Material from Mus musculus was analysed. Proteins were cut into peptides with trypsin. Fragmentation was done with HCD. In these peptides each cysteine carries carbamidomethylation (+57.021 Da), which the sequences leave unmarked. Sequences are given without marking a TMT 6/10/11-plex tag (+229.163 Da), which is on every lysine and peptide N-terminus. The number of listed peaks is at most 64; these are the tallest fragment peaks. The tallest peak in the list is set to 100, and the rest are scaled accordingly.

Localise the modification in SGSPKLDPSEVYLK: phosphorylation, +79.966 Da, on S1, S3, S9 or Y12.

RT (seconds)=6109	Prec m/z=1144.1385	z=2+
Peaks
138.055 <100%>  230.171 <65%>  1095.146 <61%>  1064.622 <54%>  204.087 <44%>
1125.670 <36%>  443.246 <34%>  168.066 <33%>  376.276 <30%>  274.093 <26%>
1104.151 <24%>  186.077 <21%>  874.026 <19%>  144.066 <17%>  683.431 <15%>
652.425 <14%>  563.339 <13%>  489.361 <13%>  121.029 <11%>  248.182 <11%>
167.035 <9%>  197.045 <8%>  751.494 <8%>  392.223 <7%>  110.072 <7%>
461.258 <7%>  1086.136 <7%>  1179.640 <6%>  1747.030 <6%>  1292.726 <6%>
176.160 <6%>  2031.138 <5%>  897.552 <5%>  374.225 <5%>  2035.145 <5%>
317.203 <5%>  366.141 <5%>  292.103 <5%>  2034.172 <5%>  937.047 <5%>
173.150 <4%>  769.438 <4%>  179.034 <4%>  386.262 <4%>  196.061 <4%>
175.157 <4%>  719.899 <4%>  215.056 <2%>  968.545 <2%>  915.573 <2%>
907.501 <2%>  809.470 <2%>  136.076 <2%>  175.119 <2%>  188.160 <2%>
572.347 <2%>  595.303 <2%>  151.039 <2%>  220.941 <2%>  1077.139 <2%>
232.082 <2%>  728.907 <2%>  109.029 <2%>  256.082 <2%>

The signal assigned to b1 at 317.203 and b2 at 374.225 is compatible with S3 and not with S1. Modification at S3 explains y11²⁺ at 874.026, y7 at 1064.622 and y8 at 1179.640; modification at S9 does not. Placement on S3 fits y3 at 652.425, y11²⁺ at 874.026 and y7 at 1064.622; placement on Y12 does not. S3 is the modified position, so the peptide reads SGS(+79.97)PKLDPSEVYLK.

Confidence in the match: 0.99
What each peak is:
136.08	imm Y
230.17	cleaved tag
317.20	b1
374.23	b2
376.28	y1
443.25	b3-H3PO4
489.36	y2
563.34	b7-H3PO4²⁺
652.43	y3
683.43	internal-PKLD
719.90	b10-H3PO4²⁺
751.49	y4
769.44	b11-H3PO4²⁺
874.03	y11²⁺
897.55	b5-H3PO4
937.05	y13-H3PO4²⁺
1064.62	y7
1095.15	precursor-H3PO4²⁺
1125.67	b7-H3PO4
1179.64	y8
1292.73	y9
1747.03	y11